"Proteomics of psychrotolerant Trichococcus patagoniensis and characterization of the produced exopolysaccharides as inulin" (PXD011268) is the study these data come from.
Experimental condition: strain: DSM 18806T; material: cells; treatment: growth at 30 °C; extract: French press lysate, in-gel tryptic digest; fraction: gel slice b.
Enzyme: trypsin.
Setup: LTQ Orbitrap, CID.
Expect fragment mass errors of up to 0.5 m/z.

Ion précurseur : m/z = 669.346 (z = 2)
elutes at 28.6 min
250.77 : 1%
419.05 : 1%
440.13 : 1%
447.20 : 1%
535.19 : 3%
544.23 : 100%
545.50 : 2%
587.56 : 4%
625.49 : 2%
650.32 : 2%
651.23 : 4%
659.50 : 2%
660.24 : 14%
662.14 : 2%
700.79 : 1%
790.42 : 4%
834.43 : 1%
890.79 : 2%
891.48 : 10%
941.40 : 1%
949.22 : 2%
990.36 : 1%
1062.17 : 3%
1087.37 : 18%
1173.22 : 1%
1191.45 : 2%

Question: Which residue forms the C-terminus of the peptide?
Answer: The residue is lysine (K).

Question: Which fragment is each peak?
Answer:
y6 790.42
y7 891.48
y9 1087.37
y9(2+) 544.23
y10(2+) 587.56
b8 949.22
b9 1062.17
b10 1191.45
y9-18(2+) 535.19
parent-18(2+) 660.24

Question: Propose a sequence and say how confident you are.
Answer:
1. YSPVTQC[Carbamidomethyl]LLEK | 0.99

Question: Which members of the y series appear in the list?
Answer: y6, y7, y9 and y10.

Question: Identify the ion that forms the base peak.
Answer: m/z 544.23 is labelled y9(2+), which refers to the last 9 residues (PVTQCLLEK), charge 2+.